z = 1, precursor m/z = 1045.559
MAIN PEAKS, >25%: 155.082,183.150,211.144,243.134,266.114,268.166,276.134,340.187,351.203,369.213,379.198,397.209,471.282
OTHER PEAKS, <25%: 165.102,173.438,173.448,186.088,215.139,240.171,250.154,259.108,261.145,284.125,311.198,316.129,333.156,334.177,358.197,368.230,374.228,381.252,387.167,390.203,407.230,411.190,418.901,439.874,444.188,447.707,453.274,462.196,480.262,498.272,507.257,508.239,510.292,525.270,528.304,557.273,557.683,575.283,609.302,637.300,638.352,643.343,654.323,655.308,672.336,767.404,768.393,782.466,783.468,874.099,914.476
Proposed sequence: LEFQGPLEI
Confidence in the match: 0.99
Chemical formula: C49H76N10O15 | Calculated monoisotopic mass: 1044.5492 Da | Matched intensity: 46% | Bond coverage: 6 of 8 | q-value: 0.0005 | Protein: Vacuolar protein sorting-associated protein 37C (VPS37C, A5D8V6)
Labelled peaks: 261.145 [y2], 374.228 [y3], 471.282 [y4], 528.304 [y5], 243.134 [b2], 390.203 [b3], 575.283 [b5], 672.336 [b6], 453.274 [y4-H2O], 510.292 [y5-H2O], 638.352 [y6-H2O], 557.273 [b5-H2O], 654.323 [b6-H2O], 655.308 [b6-NH3], 767.404 [b7-H2O], 768.393 [b7-NH3], 215.139 [a2], 268.166 [internal-GPL], 333.156 [internal-FQG], 340.187 [internal-PLE], 397.209 [internal-GPLE], 462.196 [internal-EFQG]

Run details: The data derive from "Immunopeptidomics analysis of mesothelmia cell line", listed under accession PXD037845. The analysed material came from Homo sapiens. Protease digestion: not performed. Data were collected on Orbitrap Fusion.